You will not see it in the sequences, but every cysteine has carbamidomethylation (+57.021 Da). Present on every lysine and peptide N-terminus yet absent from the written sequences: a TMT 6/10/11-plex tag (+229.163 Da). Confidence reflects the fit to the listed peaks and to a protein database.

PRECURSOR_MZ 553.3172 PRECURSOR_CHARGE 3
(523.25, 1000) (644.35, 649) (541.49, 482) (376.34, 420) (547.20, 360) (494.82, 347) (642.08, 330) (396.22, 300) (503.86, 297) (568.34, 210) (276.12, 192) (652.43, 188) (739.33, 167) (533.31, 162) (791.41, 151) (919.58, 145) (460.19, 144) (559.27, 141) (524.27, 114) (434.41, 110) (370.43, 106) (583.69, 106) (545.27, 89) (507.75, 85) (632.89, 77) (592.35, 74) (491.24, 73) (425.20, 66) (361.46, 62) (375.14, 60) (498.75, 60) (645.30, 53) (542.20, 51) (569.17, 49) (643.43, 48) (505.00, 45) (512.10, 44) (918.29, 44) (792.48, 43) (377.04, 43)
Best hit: AMIVFQSEFK [very strong]
Mods: only the fixed ones; Monoisotopic mass: 1656.9315 Da; Precursor mass error: -1.0 ppm; Intensity explained: 79%; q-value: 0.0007; From protein: Tetraspanin-8 (Tspan8, Q8R3G9); Position in protein: 141-150; Organism: Mus musculus; Order not fixed by the main ion series: A1-I3
Labelled peaks: 370.43 [y4 2+] | 376.34 [y1] | 396.22 [b5 2+] | 425.20 [y5-H2O 2+] | 434.41 [y5 2+] | 460.19 [b6 2+] | 494.82 [b7-H2O 2+] | 498.75 [y6-H2O 2+] | 503.86 [b7 2+] | 507.75 [y6 2+] | 523.25 [y2] | 524.27 [y2 isotope] | 545.27 [b3] | 547.20 [precursor-H2O 3+] | 559.27 [b8-H2O 2+] | 568.34 [b8 2+] | 632.89 [b9-H2O 2+] | 642.08 [b9 2+] | 644.35 [b4] | 645.30 [b4 isotope] | 652.43 [y3] | 739.33 [y4] | 791.41 [b5] | 792.48 [b5 isotope] | 919.58 [b6]

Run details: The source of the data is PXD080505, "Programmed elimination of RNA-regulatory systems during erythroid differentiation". Species listed for the study: Homo sapiens and Mus musculus. Sample details: material: sorted blood reticulocytes; method: TMT multiplexed, SPS-MS3 with FAIMS; fraction: BPRP fraction 06. Enzyme used for proteolysis: trypsin. Fragmentation was done with CID. Fragment tolerance: 0.5 m/z.